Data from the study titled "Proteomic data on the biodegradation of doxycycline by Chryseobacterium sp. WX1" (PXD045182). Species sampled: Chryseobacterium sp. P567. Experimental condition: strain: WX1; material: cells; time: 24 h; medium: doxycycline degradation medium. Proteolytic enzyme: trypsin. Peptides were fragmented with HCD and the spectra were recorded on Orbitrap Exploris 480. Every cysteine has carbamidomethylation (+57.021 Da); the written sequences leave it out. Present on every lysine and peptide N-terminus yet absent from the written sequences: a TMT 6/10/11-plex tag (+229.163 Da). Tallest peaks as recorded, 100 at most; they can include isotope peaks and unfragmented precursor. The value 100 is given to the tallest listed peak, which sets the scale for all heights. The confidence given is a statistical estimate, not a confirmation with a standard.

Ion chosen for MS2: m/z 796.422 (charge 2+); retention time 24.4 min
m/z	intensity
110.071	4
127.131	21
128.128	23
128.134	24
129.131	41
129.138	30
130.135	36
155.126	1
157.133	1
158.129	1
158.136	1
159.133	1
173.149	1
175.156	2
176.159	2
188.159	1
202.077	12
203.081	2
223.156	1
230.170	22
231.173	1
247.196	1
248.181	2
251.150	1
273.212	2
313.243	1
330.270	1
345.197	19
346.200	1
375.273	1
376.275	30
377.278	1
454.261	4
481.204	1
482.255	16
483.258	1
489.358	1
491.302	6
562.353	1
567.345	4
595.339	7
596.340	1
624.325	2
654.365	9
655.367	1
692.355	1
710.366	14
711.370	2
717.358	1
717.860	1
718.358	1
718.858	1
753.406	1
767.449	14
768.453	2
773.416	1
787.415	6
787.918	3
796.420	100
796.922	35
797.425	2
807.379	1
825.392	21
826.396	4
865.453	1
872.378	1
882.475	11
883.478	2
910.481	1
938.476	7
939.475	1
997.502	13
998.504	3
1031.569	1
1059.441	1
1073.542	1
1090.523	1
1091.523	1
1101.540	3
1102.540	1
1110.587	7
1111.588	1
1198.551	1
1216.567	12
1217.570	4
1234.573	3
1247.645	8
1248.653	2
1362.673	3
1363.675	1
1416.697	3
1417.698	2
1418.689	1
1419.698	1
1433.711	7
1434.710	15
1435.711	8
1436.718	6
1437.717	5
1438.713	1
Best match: DHIDDIYDK
Estimated probability: 0.99
Modified residues: only the fixed ones | Intensity explained: 85% | Backbone bonds with an ion: 8 of 8 | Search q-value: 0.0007 | Protein: Type VI secretion system transmembrane protein TssO (EU348_11665, A0A411DN62) | Observed mass: 1590.829 Da
Fragment annotation: 796.42 [p²⁺] | 129.13 [tag reporter] | 130.14 [tag reporter] | 796.92 [p²⁺+i] | 376.28 [y(1)] | 129.14 [tag reporter] | 128.13 [tag reporter] | 128.13 [tag reporter] | 230.17 [intact tag] | 825.39 [b(5)] | 127.13 [tag reporter] | 345.20 [b(1)] | 482.26 [b(2)] | 710.37 [b(4)] | 767.45 [y(4)] | 997.50 [y(6)] | 1216.57 [b(8)] | 882.48 [y(5)] | 654.37 [y(3)] | 1247.65 [y(8)] | 938.48 [b(6)] | 1110.59 [y(7)] | 595.34 [b(3)] | 787.42 [p-H2O²⁺] | 491.30 [y(2)] | 454.26 [a(2)] | 826.40 [b(5)+i] | 567.35 [a(3)] | 110.07 [imm. H] | 1217.57 [b(8)+i] | 787.92 [p-H2O²⁺+i] | 998.50 [y(6)+i] | 1101.54 [b(7)] | 624.33 [y(8)²⁺] | 1248.65 [y(8)+i] | 768.45 [y(4)+i] | 883.48 [y(5)+i] | 711.37 [b(4)+i] | 797.43 [p²⁺+2i] | 807.38 [b(5)-H2O] | 377.28 [y(1)+i] | 483.26 [b(2)+i] | 223.16 [HI-CO internal] | 251.15 [HI internal] | 481.20 [HIDD internal] | 655.37 [y(3)+i] | 939.48 [b(6)+i] | 1111.59 [y(7)+i] | 910.48 [a(6)] | 346.20 [b(1)+i] | 865.45 [y(5)-NH3] | 231.17 [intact tag+i] | 1073.54 [a(7)] | 1198.55 [b(8)-H2O] | 692.36 [b(4)-H2O] | 596.34 [b(3)+i] | 1102.54 [b(7)+i]